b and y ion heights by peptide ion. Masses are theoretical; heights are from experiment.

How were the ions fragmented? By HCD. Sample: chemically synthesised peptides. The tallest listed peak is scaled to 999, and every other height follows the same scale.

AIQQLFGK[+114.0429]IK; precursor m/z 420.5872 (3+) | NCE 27
(147.113 140) y1
(185.128 180) b2
(251.671 50) y3²⁺
(260.197 180) y2
(280.182 40) y4²⁺
(313.187 190) b3
(353.716 90) y5²⁺
(410.258 20) y6²⁺
(441.246 330) b4
(502.335 190) y3
(538.317 20) y8²⁺
(554.330 200) b5
(559.356 999) y4
(706.425 420) y5
(819.509 130) y6

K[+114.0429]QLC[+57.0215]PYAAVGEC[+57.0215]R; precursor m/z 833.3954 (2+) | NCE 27
(175.119 50) y1
(335.150 70) y2
(371.204 130) b2
(484.288 270) b3
(521.214 180) y4
(620.282 140) y5
(644.318 260) b4
(691.319 160) y6
(762.356 160) y7
(975.472 60) b7
(1022.472 999) y9
(1145.577 100) b9
(1182.503 539) y10
(1295.587 599) y11
(1423.646 70) y12

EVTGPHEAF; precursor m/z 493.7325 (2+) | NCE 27
(166.086 599) y1
(229.118 260) b2
(237.123 70) y2
(300.642 10) y5²⁺
(329.153 150) y6²⁺
(330.166 20) b3
(379.677 529) y7²⁺
(429.211 20) y8²⁺
(503.225 100) y4
(600.278 290) y5
(621.299 10) b6
(657.299 559) y6
(750.342 30) b7
(758.347 999) y7
(821.379 70) b8
(857.415 20) y8

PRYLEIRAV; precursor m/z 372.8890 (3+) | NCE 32
(118.086 320) y1
(127.584 10) b2²⁺
(189.123 50) y2
(209.116 80) b3²⁺
(254.161 999) b2
(265.658 20) b4²⁺
(330.179 30) b5²⁺
(345.224 290) y3
(417.224 509) b3
(458.309 819) y4
(464.772 80) b7²⁺
(510.303 160) y8²⁺
(530.309 240) b4
(587.351 679) y5
(659.351 150) b5
(700.435 50) y6
(863.499 30) y7

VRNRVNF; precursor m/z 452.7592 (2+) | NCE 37
(166.086 703) y1
(256.177 211) b2
(263.664 661) b4²⁺
(280.129 183) y2
(313.198 169) b5²⁺
(370.220 605) b3
(403.225 197) y6²⁺
(526.321 98) b4
(535.299 84) y4
(625.389 98) b5
(649.342 999) y5

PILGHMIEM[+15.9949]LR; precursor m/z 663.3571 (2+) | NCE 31
(175.119 140) y1
(211.144 999) b2
(288.203 40) y2
(324.228 380) b3
(381.250 120) b4
(435.238 60) y3
(473.236 320) y7²⁺
(501.747 250) y8²⁺
(518.309 210) b5
(519.759 20) b9²⁺
(558.289 869) y9²⁺
(564.281 140) y4
(614.831 220) y10²⁺
(649.349 130) b6
(677.365 220) y5
(762.433 70) b7
(808.406 390) y6
(891.476 40) b8
(945.464 210) y7
(1002.486 400) y8
(1038.511 20) b9
(1115.570 290) y9
(1151.595 20) b10
(1228.654 30) y10

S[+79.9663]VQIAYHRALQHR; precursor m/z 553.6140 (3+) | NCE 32
(175.119 110) y1
(312.178 10) y2
(390.733 30) y6²⁺
(395.133 30) b3
(440.236 20) y3
(459.262 360) y7²⁺
(540.794 200) y8²⁺
(576.313 719) y9²⁺
(624.358 110) y5
(632.855 999) y10²⁺
(696.884 779) y11²⁺
(746.418 70) y12²⁺

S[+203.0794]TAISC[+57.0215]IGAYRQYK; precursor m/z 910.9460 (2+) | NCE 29
(147.113 70) y1
(310.176 150) y2
(438.235 60) y3
(594.336 160) y4
(623.306 300) y10²⁺
(679.848 260) y11²⁺
(715.366 350) y12²⁺
(757.399 220) y5
(765.890 60) y13²⁺
(828.436 170) y6
(885.458 859) y7
(998.542 240) y8
(1158.572 190) y9
(1245.604 999) y10
(1358.688 70) y11
(1429.726 60) y12

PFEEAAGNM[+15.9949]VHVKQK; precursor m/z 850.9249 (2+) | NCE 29
(147.113 170) y1
(245.128 779) b2
(275.171 480) y2
(374.171 999) b3
(403.266 619) y3
(502.335 300) y4
(503.214 659) b4
(574.251 450) b5
(599.822 110) y11²⁺
(639.394 529) y5
(645.288 280) b6
(713.843 150) b13²⁺
(728.864 300) y13²⁺
(777.872 260) b14²⁺
(802.398 320) y14²⁺
(885.497 130) y7
(999.540 190) y8
(1056.562 689) y9
(1127.599 539) y10
(1198.636 300) y11
(1327.679 280) y12
(1426.678 160) b13
(1456.721 180) y13

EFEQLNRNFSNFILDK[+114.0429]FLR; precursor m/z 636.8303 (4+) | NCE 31
(175.119 170) y1
(218.139 10) y3²⁺
(277.118 80) b2
(288.203 90) y2
(339.208 50) y4²⁺
(396.722 70) y5²⁺
(435.271 190) y3
(453.264 220) y6²⁺
(509.806 70) y7²⁺
(583.340 60) y8²⁺
(589.783 20) b9²⁺
(595.325 40) y13³⁺
(633.339 110) y14³⁺
(640.362 30) y9²⁺
(647.304 10) b5
(671.034 110) y15³⁺
(677.409 170) y4
(683.878 50) y10²⁺
(690.321 50) b11²⁺
(713.720 60) y16³⁺
(756.734 50) y17³⁺
(757.412 50) y11²⁺
(763.855 90) b12²⁺
(792.436 569) y5
(814.433 10) y12²⁺
(905.520 999) y6
(949.505 30) y14²⁺
(1006.047 20) y15²⁺
(1018.604 180) y7
(1031.490 10) b8
(1165.673 50) y8
(1279.716 20) y9
(1366.748 20) y10
(1379.634 10) b11

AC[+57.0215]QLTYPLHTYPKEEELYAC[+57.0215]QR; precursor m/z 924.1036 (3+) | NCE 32
(175.119 90) y1
(232.075 400) b2
(360.134 380) b3
(463.208 100) y3
(473.218 90) b4
(534.245 130) y4
(574.265 30) b5
(663.311 30) y10²⁺
(697.309 200) y5
(711.838 120) y11²⁺
(737.329 30) b6
(793.369 40) y12²⁺
(810.393 110) y6
(912.423 380) y14²⁺
(939.435 100) y7
(968.965 30) y15²⁺
(1017.491 999) y16²⁺
(1068.478 130) y8
(1099.023 539) y17²⁺
(1149.547 739) y18²⁺
(1197.521 240) y9
(1206.089 490) y19²⁺
(1270.118 240) y20²⁺
(1325.615 50) y10
(1348.635 30) b11
(1422.668 450) y11
(1585.732 100) y12
(1686.779 130) y13

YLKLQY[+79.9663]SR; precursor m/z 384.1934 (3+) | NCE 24
(175.119 10) y1
(262.151 40) y2
(277.155 30) b2
(373.665 20) y5²⁺
(437.713 859) y6²⁺
(494.255 999) y7²⁺
(505.181 120) y3
(633.239 140) y4
(746.323 430) y5

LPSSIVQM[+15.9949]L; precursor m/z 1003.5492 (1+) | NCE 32
(132.102 10) y1
(211.144 160) b2
(279.137 559) y2
(298.176 140) b3
(385.208 999) b4
(407.196 340) y3
(498.292 709) b5
(506.264 220) y4
(597.361 599) b6
(619.348 50) y5
(706.380 40) y6
(725.419 470) b7
(872.455 150) b8
(890.465 200) y8